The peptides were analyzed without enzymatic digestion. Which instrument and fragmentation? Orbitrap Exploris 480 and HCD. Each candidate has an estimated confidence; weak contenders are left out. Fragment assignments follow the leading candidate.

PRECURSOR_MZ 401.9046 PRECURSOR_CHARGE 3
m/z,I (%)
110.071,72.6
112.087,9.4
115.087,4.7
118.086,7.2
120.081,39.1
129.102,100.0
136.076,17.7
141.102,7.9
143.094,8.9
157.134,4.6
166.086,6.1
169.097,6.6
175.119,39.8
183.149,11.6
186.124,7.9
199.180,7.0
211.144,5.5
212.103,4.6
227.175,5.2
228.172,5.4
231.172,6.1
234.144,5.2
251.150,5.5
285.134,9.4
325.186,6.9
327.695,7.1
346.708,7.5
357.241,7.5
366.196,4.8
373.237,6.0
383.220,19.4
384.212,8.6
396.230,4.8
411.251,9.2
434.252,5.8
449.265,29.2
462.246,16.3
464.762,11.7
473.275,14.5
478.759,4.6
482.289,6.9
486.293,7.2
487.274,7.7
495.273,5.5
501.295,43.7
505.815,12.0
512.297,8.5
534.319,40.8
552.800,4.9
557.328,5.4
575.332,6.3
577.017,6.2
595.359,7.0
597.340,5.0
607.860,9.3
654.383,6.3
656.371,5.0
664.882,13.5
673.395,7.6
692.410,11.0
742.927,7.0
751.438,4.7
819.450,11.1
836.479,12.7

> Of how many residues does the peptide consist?
Its length is 10 residues.

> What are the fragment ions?
118.086 -> y1 +V; 231.172 -> y2 +I; 595.359 -> y5 +NIH; 692.410 -> y6 +P; 346.708 -> y6(2+); 228.172 -> b2 +KV; 512.297 -> b4 +FH; 836.479 -> b7 +PNI; 487.274 -> b8(2+) +H; 211.144 -> b2-NH3; 495.273 -> b4-NH3; 819.450 -> b7-NH3; 478.759 -> b8-NH3(2+); 396.230 -> precursor-NH3(3+); 325.186 -> int(PNI); 462.246 -> int(HPNI); 575.332 -> int(PNIHI); 110.071 -> immonium H; 120.081 -> immonium F

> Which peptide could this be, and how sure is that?
KVFHPNIHIV 99%

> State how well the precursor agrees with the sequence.
The deviation from the calculated m/z of 401.9047 is -0.4 ppm.

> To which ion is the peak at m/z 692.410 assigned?
m/z 692.410 corresponds to y6, i.e. the last 6 residues (PNIHIV), charge 1+.